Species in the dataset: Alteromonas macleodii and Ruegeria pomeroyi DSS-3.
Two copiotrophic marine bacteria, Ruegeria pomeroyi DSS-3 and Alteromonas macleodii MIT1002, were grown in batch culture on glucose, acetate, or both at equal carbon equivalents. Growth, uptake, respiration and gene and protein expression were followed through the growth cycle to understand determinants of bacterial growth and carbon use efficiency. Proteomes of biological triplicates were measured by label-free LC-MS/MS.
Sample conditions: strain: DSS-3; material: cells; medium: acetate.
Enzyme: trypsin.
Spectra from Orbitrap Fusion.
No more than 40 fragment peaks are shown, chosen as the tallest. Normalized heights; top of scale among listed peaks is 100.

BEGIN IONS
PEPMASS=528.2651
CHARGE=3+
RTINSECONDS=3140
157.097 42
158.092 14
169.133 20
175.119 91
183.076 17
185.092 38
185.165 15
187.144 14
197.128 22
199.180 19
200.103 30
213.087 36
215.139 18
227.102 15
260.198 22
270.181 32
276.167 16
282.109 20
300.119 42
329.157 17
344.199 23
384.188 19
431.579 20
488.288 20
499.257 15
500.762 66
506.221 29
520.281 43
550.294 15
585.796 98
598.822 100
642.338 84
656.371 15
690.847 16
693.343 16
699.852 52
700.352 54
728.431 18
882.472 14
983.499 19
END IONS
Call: SPDSPVPSGDRELAR
Chance of being right: 99%
Other possibilities: nothing close
Modified residues: none; Monoisotopic mass: 1581.7747 Da; Precursor mass error: -0.8 ppm; Cleavages seen: 7 of 14; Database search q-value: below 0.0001; Species: Ruegeria pomeroyi; Neutral mass: 1581.773 Da
Identified fragments: y1 175.119; y9++ 500.762; y10++ 550.294; y11++ 598.822; y12++ 642.338; y13++ 699.852; y14+++ 499.257; b2 185.092; b3 300.119; y1-NH3 158.092; y13-H2O++ 690.847; b3-H2O 282.109; a2 157.097; internal PV-CO 169.133; internal PV 197.128; internal PD 213.087; y13++ M+1 700.352
Probably co-isolated: RGDLTLPER [z=2] - b3 329.157; b6 656.371; y6 728.431; b8 882.472